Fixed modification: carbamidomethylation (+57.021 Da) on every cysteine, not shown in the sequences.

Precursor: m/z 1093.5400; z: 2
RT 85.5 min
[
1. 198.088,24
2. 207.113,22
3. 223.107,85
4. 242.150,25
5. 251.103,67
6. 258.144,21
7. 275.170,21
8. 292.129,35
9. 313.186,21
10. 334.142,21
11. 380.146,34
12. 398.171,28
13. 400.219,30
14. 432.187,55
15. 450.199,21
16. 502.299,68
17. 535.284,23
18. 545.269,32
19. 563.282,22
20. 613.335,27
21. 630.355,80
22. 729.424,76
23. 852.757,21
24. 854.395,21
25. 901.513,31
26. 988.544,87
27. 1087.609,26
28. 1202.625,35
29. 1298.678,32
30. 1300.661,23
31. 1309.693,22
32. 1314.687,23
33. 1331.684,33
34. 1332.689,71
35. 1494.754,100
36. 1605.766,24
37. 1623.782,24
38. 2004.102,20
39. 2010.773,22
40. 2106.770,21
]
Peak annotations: 275.170 = y2 +QK | 502.299 = y4 +NL | 630.355 = y5 +Q | 729.424 = y6 +V | 901.513 = y8 +TA | 988.544 = y9 +S | 1087.609 = y10 +V | 1202.625 = y11 +D | 1331.684 = y12 +E | 1494.754 = y13 +Y | 1623.782 = y14 +Q(deam) | 292.129 = b3 +YAG | 450.199 = b5 +SA | 563.282 = b6 +L | 258.144 = y2-NH3 | 613.335 = y5-NH3 | 1605.766 = y14-H2O | 432.187 = b5-H2O | 545.269 = b6-H2O | 207.113 = a2 | 535.284 = a6 | 242.150 = int. LQ | 400.219 = int. TAVQ
Call: YAGSALQ(deam)YEDVSTAVQNLQK
Confidence: 80%
Other contenders: YAGSALQYEDVSTAVQNLQK picked at isotope +1 (prob. 20%)
Deamidation and a 13C precursor both add about 1 Da.
Measured neutral mass: 2185.065 Da

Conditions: The sample was obtained from Homo sapiens. The study measures proteins newly made in response to brain-derived neurotrophic factor by combining azidohomoalanine labelling and click-chemistry enrichment (BONCAT) with SILAC (BONLAC). These runs are HEK cell experiments, analysed as BONCAT-enriched and whole-lysate samples in forward and reverse (label swap) SILAC setups, each fractionated by HILIC. Experimental condition: material: cultured cells; fraction: HILIC fraction 11. Proteins were cut into peptides with trypsin. The data were collected using HCD fragmentation.